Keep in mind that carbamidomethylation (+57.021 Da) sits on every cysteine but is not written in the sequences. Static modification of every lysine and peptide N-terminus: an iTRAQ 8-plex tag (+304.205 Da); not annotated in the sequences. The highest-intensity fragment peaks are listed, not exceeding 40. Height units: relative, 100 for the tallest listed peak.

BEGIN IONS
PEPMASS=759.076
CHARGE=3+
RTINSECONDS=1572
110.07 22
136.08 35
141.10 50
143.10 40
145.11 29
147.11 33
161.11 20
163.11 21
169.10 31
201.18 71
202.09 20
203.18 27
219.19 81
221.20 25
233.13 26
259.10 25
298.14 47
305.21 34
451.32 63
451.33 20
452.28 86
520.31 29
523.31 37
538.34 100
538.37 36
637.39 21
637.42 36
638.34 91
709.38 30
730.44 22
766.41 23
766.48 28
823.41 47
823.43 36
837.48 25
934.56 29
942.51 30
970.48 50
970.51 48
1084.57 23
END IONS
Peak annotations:
451.32	y1 +K
538.34	y2 +S
637.42	y3 +V
837.48	y5 +AE
934.56	y6 +P
452.28	b1 +F
523.31	b2 +A
638.34	b3 +N[+0.9840]
709.38	b4 +A
766.41	b5 +G
823.43	b6 +G
970.48	b7 +F
298.14	PAE internal
305.21	cleaved tag
Peptide matches: {"FAN[+0.9840]AGGFIGNSPAEVSK": "high, 99%"}
Monoisotopic mass: 2274.2106 Da
Share of listed intensity explained: 44%
Bonds covered: 12 of 16
Neutral mass: 2274.206 Da
Order taken from the database: I8-S11, A13-E14

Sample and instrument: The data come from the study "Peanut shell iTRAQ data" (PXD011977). Source species: Arachis hypogaea. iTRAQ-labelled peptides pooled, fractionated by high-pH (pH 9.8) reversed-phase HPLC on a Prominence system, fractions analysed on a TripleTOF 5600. Sample conditions: run type: fraction series; material: shell; extract: high-pH reversed-phase peptide fraction; itraq channels: mixed treatment conditions. Proteolysis was carried out with trypsin. Instrument for these spectra: TripleTOF 5600.